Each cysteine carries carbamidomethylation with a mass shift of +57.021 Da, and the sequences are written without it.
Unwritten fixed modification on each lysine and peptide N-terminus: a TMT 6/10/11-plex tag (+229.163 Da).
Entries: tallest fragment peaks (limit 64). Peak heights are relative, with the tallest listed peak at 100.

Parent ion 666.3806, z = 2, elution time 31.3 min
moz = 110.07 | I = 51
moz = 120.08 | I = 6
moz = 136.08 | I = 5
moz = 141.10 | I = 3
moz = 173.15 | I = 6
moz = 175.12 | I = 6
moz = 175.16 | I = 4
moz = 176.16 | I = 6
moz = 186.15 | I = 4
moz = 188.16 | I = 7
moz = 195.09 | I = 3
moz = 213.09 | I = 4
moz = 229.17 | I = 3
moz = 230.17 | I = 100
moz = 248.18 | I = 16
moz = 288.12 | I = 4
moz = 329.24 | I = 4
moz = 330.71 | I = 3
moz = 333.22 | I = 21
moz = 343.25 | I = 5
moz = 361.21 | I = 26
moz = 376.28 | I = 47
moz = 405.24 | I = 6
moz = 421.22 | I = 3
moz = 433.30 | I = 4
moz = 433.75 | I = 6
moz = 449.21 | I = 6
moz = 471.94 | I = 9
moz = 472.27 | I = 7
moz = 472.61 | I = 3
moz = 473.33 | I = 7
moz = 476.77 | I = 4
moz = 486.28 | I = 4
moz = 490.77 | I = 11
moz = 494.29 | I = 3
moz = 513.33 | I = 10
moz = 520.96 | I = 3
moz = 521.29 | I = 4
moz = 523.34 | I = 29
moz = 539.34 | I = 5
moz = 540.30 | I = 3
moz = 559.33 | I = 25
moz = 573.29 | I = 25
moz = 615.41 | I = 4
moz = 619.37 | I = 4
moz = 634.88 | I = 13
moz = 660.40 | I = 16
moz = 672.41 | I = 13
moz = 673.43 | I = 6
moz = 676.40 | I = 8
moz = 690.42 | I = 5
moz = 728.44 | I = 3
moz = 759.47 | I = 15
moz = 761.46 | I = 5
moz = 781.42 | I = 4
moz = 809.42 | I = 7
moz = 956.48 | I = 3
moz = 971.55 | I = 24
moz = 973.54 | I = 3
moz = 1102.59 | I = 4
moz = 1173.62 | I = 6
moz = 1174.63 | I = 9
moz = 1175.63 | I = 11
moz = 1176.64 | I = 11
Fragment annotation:
ion	m/z
y1	376.28
y2	523.34
y3	660.40
y4	759.47
y6	971.55
y6²⁺	486.28
b1	361.21
b3	573.29
b5	809.42
b6	956.48
a1	333.22
a5	781.42
internal-PDVH	449.21
imm. H	110.07
imm. F	120.08
tag ion	230.17
Best match: MPDVHFK, 95%
Calculated monoisotopic mass: 1330.7473 Da
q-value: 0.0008
Measured neutral mass: 1330.747 Da
Order not fixed by the main ion series: P2-D3

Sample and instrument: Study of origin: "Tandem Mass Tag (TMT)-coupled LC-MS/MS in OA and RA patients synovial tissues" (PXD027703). The sample is from Homo sapiens. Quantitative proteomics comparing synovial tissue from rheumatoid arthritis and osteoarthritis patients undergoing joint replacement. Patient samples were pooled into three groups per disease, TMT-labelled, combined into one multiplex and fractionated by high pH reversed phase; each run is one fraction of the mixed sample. Experimental condition: run type: fraction series; material: synovial tissue; mixed groups: rheumatoid arthritis pools and osteoarthritis pools; extract: high pH reversed-phase peptide fraction. The proteins had been digested by trypsin. Fragmentation was carried out by HCD, with Q Exactive as the instrument.